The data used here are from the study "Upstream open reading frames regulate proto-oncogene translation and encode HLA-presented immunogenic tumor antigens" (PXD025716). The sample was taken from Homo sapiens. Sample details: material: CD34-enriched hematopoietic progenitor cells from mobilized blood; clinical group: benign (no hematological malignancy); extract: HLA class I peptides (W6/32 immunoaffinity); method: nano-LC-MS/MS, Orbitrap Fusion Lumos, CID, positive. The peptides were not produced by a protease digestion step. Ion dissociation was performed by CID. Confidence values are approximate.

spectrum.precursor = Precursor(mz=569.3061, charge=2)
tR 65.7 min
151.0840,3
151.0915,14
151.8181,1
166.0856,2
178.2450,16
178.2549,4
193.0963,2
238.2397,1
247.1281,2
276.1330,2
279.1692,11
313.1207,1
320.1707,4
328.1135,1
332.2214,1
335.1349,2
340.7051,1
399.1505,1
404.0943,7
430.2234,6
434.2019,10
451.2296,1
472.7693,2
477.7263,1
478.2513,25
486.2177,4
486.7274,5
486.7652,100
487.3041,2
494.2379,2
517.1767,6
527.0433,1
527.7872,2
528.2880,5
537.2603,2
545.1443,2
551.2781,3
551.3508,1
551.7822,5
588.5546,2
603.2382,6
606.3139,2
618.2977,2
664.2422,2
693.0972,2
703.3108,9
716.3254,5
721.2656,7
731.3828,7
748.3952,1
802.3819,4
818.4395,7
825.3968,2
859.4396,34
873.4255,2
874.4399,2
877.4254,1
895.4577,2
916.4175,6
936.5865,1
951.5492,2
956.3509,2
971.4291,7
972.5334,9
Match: RYPSNLQLF
Certainty: 99%
Alternative assignments: none in contention
Calculated monoisotopic mass: 1136.5978 Da | Precursor mass error: -0.2 ppm | Matched intensity: 51% | Cleavages seen: 5 of 8 | Source protein: Telomerase protein component 1 (TEP1, Q99973) | Location: 464-472 | Observed mass: 1136.598 Da | Order taken from the database: R1-Y2, P3-N5
Fragment annotation: 166.0856 (y1), 279.1692 (y2), 320.1707 (b2), 430.2234 (b7^2+), 478.2513 (b8-NH3^2+), 486.7652 (b8^2+), 618.2977 (b5), 731.3828 (b6), 818.4395 (y7), 859.4396 (b7)
Looks chimeric with: GYNVKFDM(ox)F, charge 2, m/z 568.76; its peaks: 313.1207 (y2), 335.1349 (b3), 434.2019 (b4), 703.3108 (y5), 802.3819 (y6), 916.4175 (y7), 971.4291 (b8)